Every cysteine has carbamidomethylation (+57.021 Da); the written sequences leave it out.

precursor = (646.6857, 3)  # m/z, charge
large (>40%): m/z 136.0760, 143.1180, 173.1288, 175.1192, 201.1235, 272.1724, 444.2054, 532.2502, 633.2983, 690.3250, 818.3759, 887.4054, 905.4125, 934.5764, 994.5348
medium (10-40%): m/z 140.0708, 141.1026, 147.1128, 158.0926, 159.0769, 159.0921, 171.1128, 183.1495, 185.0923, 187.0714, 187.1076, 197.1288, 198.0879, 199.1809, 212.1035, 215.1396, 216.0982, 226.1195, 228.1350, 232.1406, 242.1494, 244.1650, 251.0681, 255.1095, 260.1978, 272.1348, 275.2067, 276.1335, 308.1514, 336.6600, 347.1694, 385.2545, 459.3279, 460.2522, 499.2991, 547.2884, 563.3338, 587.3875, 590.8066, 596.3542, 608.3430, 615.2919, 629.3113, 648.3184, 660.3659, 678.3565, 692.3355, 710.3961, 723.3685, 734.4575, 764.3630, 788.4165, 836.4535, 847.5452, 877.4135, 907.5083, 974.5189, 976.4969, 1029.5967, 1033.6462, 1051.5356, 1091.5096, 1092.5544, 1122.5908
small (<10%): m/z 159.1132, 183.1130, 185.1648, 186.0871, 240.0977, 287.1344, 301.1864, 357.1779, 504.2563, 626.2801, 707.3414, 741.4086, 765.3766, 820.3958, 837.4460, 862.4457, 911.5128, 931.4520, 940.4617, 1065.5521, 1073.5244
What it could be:
1. RDPYTGQSVSLFQALKK	firm
Modified residues: none | Calculated monoisotopic mass: 1937.0371 Da | Protein: Plectin (PLEC, Q15149) | Location: 3243-3259 | Protein's organism: Homo sapiens | Order not fixed by the main ion series: R1-D2, P3-Y4, A14-L15
Fragment assignments: 147.1128 = y1, 275.2067 = y2, 459.3279 = y4, 587.3875 = y5, 734.4575 = y6, 847.5452 = y7, 934.5764 = y8, 1033.6462 = y9, 272.1348 = b2, 532.2502 = b4, 633.2983 = b5, 690.3250 = b6, 818.3759 = b7, 905.4125 = b8, 1091.5096 = b10, 255.1095 = b2-NH3, 615.2919 = b5-H2O, 308.1514 = b5-H2O^2, 336.6600 = b6-H2O^2, 887.4054 = b8-H2O, 444.2054 = b8-H2O^2, 504.2563 = a4, 877.4135 = a8, 287.1344 = internal-TGQ, 347.1694 = internal-FQA, 460.2522 = internal-LFQA, 136.0760 = imm Y

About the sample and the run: Sample species: Homo sapiens. Sample details: material: colon mucosa biopsy (sigmoid); clinical group: ulcerative colitis (non-inflamed tissue); method: nanoLC C18, Q Exactive Plus, positive DDA, label-free. Note that fragmentation was by HCD.